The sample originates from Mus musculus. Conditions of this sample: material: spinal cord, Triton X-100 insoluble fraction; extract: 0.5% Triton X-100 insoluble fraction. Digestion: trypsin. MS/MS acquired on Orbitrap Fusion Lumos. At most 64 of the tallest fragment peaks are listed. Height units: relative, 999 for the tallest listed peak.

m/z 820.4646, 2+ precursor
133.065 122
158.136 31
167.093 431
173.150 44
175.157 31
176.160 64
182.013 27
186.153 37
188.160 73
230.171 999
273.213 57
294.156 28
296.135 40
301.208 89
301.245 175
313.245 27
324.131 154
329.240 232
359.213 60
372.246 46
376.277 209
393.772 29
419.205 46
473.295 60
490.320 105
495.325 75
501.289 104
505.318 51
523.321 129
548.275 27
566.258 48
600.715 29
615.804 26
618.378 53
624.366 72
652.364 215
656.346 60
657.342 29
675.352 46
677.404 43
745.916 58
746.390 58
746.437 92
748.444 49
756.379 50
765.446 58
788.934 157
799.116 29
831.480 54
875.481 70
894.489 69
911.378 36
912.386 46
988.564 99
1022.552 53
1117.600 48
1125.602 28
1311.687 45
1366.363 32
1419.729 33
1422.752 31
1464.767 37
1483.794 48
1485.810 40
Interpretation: (tmt)-VH(cam)ELEQQNK(tmt) (fairly confident)
Modifications: a TMT 6/10/11-plex tag on the N-terminus, carbamidomethylation on H2 and a TMT 6/10/11-plex tag on K9
Monoisotopic mass: 1638.9095 Da
Matched intensity: 53%
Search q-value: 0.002
Protein: Neurofilament light polypeptide (Nefl, P08551)
Location: 108-116
Protein's organism: Mus musculus
Matched peaks:
230.171 cleaved tag
301.245 a1
329.240 b1
376.277 y1
473.295 y2-NH3
490.320 y2
495.325 a2
523.321 b2
566.258 internal-H(cam)ELE
618.378 y3
624.366 a3
652.364 b3
656.346 y8++
746.437 y4
765.446 b4
875.481 y5
894.489 b5
988.564 y6
1022.552 b6
1117.600 y7
1311.687 y8